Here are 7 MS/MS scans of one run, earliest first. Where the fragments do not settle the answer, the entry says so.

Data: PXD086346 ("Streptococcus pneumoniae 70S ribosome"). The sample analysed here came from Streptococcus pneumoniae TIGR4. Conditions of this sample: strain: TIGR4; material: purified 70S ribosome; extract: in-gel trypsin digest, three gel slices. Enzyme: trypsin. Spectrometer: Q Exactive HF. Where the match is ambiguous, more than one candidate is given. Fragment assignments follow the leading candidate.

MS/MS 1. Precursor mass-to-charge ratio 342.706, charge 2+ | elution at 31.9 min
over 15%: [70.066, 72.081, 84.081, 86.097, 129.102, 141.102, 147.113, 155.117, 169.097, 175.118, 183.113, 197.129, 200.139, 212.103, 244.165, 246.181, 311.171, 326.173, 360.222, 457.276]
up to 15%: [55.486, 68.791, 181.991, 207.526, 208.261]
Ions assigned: nothing assigned
Match: not identified

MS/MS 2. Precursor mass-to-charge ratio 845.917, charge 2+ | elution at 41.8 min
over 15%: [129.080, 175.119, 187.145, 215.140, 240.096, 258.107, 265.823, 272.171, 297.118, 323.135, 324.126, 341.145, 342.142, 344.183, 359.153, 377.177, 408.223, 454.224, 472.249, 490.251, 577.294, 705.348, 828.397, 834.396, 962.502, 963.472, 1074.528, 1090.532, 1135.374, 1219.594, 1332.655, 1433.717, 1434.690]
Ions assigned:
175.12	y1
377.18	y3
577.29	y5
705.35	y6
834.40	y7
962.50	y8
1090.53	y9
1219.59	y10
1332.66	y11
1433.72	y12
258.11	b2
359.15	b3
472.25	b4
240.10	b2-H2O
341.15	b3-H2O
454.22	b4-H2O
187.15	int TL-CO
215.14	int TL
344.18	int TLE
Match: EQTLEQKEQSISDR, near certain, 99%
Stretches of unproven order: E1-Q2, S10-I11, S12-D13

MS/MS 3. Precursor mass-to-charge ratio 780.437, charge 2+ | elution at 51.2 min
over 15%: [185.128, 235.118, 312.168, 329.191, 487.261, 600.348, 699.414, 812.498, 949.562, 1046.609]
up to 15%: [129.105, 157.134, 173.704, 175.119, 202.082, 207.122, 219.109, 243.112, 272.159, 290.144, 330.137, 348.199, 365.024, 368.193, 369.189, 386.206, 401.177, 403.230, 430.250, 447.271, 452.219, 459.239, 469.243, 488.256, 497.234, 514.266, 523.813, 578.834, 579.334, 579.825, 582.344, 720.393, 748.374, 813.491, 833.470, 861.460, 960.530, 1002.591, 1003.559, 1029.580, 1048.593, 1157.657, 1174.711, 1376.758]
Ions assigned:
175.12	y1
329.19	y3
487.26	y5
600.35	y6
699.41	y7
812.50	y8
949.56	y9
1046.61	y10
523.81	y10++
185.13	b2
272.16	b3
386.21	b4
514.27	b5
748.37	b7
861.46	b8
960.53	b9
312.17	y3-NH3
582.34	y6-H2O
1029.58	y10-NH3
1157.66	y11-NH3
578.83	y11-H2O++
579.33	y11-NH3++
368.19	b4-H2O
497.23	b5-NH3
157.13	a2
202.08	int SN
207.12	int PH-CO
235.12	int PH
401.18	int ASNQ
447.27	int PHIV
Match: LASNQPHIVIGTPGR, near certain, 99%
Stretches of unproven order: L1-A2, G11-T12, P13-G14

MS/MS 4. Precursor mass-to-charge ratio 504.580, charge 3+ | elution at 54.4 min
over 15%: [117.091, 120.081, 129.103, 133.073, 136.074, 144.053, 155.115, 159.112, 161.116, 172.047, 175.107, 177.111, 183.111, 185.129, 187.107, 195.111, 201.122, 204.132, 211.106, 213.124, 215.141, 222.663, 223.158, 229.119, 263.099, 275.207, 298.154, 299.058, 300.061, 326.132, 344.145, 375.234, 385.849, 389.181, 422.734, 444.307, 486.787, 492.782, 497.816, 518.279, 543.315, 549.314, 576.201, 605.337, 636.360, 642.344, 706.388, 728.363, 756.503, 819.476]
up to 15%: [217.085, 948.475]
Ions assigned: nothing assigned
Match: no peptide assigned

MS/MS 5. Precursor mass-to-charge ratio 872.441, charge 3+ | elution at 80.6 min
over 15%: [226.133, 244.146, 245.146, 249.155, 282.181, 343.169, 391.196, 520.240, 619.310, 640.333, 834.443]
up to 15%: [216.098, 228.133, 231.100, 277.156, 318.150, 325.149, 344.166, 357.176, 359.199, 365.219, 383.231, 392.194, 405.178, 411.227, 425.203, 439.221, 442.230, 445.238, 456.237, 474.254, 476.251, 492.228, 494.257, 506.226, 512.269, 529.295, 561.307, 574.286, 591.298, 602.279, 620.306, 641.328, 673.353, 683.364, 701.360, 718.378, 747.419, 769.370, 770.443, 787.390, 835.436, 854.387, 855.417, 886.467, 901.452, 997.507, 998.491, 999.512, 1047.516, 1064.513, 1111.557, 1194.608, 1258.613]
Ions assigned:
561.31	y5
747.42	y7
834.44	y8
997.51	y9
1111.56	y10
1258.61	y11
277.16	b2
391.20	b3
520.24	b4
619.31	b5
718.38	b6
886.47	b8
770.44	y8-CH4SO
602.28	b5-NH3
701.36	b6-NH3
249.16	a2
282.18	int PAL
318.15	int VM(+15.99)A
357.18	int LNE
383.23	int PALT
405.18	int EQF
442.23	int NEVV
506.23	int TEQF
512.27	int PALTE
640.33	int PALTEQ
Match: YLNEVVPALTEQFNYSSVM(+15.99)AVPK, near certain, 99%
Stretches of unproven order: Y1-L2, P7-A8, L9-Q12, S17-V18, M19-K23

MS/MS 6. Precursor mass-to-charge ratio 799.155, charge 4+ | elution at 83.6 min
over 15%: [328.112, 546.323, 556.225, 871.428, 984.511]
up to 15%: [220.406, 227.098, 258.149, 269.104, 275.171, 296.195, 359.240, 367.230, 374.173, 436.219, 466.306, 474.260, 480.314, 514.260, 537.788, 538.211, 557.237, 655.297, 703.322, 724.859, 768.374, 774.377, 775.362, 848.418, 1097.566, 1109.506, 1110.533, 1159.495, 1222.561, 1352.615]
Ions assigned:
359.24	y3
474.26	y4
774.38	y7
871.43	y8
436.22	y8++
984.51	y9
480.31	b5
296.20	int PVV
328.11	int DPD
556.23	int PDDID
655.30	int PDDIDV
Match: LGIPVVAM(+15.99)VDTNTDPDDIDVIIPANDDAIR, toss-up, 60%; alternatively something else, toss-up, 40%

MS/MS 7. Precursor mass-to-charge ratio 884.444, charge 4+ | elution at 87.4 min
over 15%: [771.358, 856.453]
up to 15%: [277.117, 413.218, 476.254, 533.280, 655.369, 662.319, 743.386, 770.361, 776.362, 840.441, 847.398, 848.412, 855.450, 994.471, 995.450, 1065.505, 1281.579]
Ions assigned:
476.25	y4
533.28	y5
662.32	y6
776.36	y7
847.40	y8
994.47	y9
1065.51	y10
1281.58	y12
Match: VLNSAVANAENNFGLDKANLVVSEAFANEGPTMK, very likely, 90%
Stretches of unproven order: V1-V22, S23-E24, P31-K34